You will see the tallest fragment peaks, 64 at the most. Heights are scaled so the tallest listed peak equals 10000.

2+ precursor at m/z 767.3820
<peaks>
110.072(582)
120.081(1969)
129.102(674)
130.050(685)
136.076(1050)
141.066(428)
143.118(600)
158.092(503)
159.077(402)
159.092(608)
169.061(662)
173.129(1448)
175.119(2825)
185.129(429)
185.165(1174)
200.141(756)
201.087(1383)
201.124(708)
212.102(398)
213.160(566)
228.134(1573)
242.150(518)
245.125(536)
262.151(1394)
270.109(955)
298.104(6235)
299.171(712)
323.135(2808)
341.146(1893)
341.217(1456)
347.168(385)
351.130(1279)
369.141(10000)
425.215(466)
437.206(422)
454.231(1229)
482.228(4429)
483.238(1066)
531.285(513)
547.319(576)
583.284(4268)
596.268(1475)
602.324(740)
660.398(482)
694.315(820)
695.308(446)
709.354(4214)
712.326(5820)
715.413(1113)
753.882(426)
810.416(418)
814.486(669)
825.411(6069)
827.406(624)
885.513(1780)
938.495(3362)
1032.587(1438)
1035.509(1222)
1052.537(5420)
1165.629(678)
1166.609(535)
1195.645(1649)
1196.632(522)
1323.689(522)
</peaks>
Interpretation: (pyro)-QGEALNLLETGYSR
Confidence: 99%
Elemental formula: C66H104N18O24; Precursor error: +1.5 ppm; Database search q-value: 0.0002; Source protein: Extracellular matrix protein 1 (ECM1, A0A0B8RTR5); Observed mass: 1532.749 Da
Peak assignments: {"y1 +R": 175.119, "y2 +S": 262.151, "y3 +Y": 425.215, "y5 +TG": 583.284, "y6 +E": 712.326, "y7 +L": 825.411, "y8 +L": 938.495, "y10 +LN": 1165.629, "b2 +(pyro)-QG": 169.061, "b3 +E": 298.104, "b4 +A": 369.141, "b5 +L": 482.228, "b6 +N": 596.268, "b7 +L": 709.354, "y1-NH3": 158.092, "y2-NH3": 245.125, "y6-H2O": 694.315, "b4-H2O": 351.130, "b10-NH3": 1035.509, "a2": 141.066, "a3": 270.109, "a4": 341.146, "a5": 454.231, "internal TG": 159.077, "internal AL": 185.129, "internal LN-CO": 200.141, "internal EA": 201.087, "internal LN": 228.134, "internal ALN": 299.171, "internal LNL": 341.217, "immonium Y": 136.076}

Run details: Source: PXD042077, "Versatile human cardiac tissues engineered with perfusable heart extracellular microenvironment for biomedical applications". Sample species: Sus scrofa domesticus. Recorded for this sample: material: decellularized heart extracellular matrix hydrogel. The enzyme used for digestion was trypsin. The spectra come from Q Exactive HF, and fragmentation was by HCD.